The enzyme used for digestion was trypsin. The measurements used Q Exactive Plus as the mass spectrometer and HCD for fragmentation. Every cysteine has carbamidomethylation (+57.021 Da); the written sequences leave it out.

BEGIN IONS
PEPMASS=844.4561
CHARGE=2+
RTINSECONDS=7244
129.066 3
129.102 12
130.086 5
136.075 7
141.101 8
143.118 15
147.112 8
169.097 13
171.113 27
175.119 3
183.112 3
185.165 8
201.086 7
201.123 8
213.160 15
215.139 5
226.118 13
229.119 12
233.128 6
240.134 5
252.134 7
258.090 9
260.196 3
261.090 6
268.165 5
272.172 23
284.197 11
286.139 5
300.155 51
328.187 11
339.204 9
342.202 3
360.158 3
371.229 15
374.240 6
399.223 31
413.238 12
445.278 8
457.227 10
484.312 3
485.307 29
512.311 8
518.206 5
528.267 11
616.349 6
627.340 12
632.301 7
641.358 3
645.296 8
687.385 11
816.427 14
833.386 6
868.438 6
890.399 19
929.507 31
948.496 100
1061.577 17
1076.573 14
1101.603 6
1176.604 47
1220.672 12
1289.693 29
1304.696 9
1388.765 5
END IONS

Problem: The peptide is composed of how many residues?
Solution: It has 16 residues.

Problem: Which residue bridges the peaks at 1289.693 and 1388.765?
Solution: Gap 99.072: valine (V), residue mass 99.068.

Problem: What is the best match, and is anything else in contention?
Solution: VAEVIDIPFCVAGGIK
ID confidence: high

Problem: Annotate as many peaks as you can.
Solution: {"147.112": "y(1)", "260.196": "y(2)", "374.240": "y(4)", "445.278": "y(5)", "948.496": "y(9)", "1061.577": "y(10)", "1176.604": "y(11)", "1289.693": "y(12)", "1388.765": "y(13)", "171.113": "b(2)", "300.155": "b(3)", "399.223": "b(4)", "512.311": "b(5)", "627.340": "b(6)", "129.102": "y(1)-H2O", "130.086": "y(1)-NH3", "143.118": "a(2)", "371.229": "a(4)", "484.312": "a(5)", "129.066": "AG internal", "185.165": "VI-CO internal", "201.086": "AE internal", "201.123": "EV-CO internal", "213.160": "VI internal", "229.119": "EV internal", "328.187": "VID internal", "342.202": "EVI internal", "413.238": "AEVI internal", "457.227": "EVID internal"}

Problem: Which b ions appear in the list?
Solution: b2, b3, b4, b5 and b6.